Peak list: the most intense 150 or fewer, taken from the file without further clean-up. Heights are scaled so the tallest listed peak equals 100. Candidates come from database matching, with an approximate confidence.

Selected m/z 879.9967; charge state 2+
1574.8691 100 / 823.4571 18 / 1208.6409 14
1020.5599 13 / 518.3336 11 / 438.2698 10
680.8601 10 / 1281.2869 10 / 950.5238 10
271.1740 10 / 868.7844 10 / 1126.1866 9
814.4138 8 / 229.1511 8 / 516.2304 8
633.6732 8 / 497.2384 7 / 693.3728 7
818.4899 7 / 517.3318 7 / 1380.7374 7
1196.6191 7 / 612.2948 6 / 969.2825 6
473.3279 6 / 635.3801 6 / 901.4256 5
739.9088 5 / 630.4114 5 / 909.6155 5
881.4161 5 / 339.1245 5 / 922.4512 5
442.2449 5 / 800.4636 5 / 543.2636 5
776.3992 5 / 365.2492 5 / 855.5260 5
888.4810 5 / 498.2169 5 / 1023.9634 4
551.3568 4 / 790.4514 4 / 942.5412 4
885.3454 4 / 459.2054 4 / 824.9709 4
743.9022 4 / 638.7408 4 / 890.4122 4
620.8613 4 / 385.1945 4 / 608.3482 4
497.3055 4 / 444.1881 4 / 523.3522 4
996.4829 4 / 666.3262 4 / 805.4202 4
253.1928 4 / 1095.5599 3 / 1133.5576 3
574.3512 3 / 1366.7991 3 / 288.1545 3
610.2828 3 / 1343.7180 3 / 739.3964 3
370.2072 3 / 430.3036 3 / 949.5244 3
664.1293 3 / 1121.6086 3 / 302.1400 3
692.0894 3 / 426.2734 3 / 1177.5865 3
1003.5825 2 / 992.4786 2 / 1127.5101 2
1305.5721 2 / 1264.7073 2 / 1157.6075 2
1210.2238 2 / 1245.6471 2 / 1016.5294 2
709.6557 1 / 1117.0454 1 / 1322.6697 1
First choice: IAPVGISTAMGMISLGLK
Confidence: almost certain, 99%
Mods: none; Precursor error: +0.3 ppm; Backbone bonds with an ion: 10 of 17; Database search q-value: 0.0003; Protein's organism: Homo sapiens; Precursor neutral mass: 1757.979 Da
Peak labels:
- 430.30: y4
- 438.27: b5
- 517.33: y5
- 551.36: b6
- 818.49: y8
- 823.46: y17(2+)
- 949.52: y9
- 1020.56: y10
- 1121.61: y11
- 1208.64: y12
- 1574.87: y16

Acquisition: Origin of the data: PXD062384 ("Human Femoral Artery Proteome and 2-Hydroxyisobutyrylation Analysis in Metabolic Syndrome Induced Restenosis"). The biological source of the sample is Homo sapiens. The sample was digested using trypsin. The mass spectrometer was timsTOF Pro. Note that fragments of known charge are reported as if singly charged.